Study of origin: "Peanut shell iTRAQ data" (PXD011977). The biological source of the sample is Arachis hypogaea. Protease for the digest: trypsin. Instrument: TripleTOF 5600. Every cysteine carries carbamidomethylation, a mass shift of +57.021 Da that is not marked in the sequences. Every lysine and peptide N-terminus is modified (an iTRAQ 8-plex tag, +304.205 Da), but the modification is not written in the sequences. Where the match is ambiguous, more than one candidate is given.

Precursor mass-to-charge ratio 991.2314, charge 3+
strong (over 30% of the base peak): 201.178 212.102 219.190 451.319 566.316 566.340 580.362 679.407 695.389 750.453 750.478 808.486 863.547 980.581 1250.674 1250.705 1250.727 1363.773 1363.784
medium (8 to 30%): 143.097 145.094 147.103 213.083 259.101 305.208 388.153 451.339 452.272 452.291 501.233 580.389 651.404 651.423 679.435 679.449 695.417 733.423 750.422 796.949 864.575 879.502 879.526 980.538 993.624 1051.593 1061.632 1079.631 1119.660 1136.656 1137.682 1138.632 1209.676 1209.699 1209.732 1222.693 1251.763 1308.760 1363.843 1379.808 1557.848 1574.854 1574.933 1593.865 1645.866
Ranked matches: {"FNLALESGNIQTAVASATAIDEK": "99%"}
Mods: only the fixed ones | Molecular formula: C116[13C]14H215N33[15N]2O43 | Monoisotopic mass: 2970.6123 Da | Mass error: +20.2 ppm | Cleavages seen: 14 of 22 | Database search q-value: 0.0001 | Measured neutral mass: 2970.672 Da | Residues the ladder does not order: F1-N2, L5-N9, Q11-V14
Annotation: 451.319 -> y1 | 566.316 -> b2 | 580.362 -> y2 | 651.404 -> a3 | 679.407 -> b3 | 695.389 -> y3 | 733.423 -> b4-NH3 | 750.453 -> b4 | 808.486 -> y4 | 879.502 -> y5 | 980.538 -> y6 | 1051.593 -> y7 | 1138.632 -> y8 | 1209.676 -> y9 | 1250.674 -> b9 | 1363.773 -> b10 | 1574.854 -> b12-H2O | 1645.866 -> b13-H2O